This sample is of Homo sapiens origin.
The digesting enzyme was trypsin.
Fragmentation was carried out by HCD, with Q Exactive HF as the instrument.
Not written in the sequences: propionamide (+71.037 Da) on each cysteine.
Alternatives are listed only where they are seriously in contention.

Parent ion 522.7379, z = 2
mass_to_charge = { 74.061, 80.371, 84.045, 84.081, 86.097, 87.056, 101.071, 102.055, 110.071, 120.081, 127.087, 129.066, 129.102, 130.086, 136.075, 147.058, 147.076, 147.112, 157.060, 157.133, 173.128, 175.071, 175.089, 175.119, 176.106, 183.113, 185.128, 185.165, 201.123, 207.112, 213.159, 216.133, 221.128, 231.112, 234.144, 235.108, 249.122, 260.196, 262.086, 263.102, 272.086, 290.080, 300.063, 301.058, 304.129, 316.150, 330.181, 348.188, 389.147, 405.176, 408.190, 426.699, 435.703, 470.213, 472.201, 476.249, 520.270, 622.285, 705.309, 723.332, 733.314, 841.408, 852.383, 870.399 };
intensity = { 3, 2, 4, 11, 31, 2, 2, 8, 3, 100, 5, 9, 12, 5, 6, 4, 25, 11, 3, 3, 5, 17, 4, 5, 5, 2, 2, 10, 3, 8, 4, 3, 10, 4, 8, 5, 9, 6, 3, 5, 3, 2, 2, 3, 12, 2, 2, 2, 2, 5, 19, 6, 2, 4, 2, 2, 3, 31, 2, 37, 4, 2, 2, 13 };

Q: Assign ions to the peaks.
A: y1+ 147.112, y2+ 234.144, y3+ 408.190, y5+ 622.285, y6+ 723.332, y7+ 870.399, y7++ 435.703, b2+ 175.071, y1-H2O+ 129.102, y1-NH3+ 130.086, y2-H2O+ 216.133, y7-H2O+ 852.383, y7-H2O++ 426.699, y8-H2O++ 470.213, b2-H2O+ 157.060, b3-H2O+ 304.129, b4-H2O+ 405.176, a2+ 147.076, internal TV-CO 173.128, internal TV-H2O 183.113, internal TV 201.123, internal SF-CO 207.112, internal FT-CO 221.128, internal FT-H2O 231.112, internal SF 235.108, internal FT 249.122, internal CS 262.086, internal DC 290.080, internal TVD 316.150, internal FTV-H2O 330.181, internal FTV 348.188, internal VDC 389.147, imm(T) 74.061, imm(K-NH3) 84.081, imm(F) 120.081

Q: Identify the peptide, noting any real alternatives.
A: SSFTVDCSK (prob. 99%)

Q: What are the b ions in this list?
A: b2.

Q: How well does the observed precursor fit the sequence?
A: The calculated m/z is 522.7370, so the error is +1.8 ppm.

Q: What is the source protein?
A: Filamin-A (FLNA, P21333), residues 2576 to 2584.

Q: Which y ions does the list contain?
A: y1, y2, y3, y5, y6 and y7.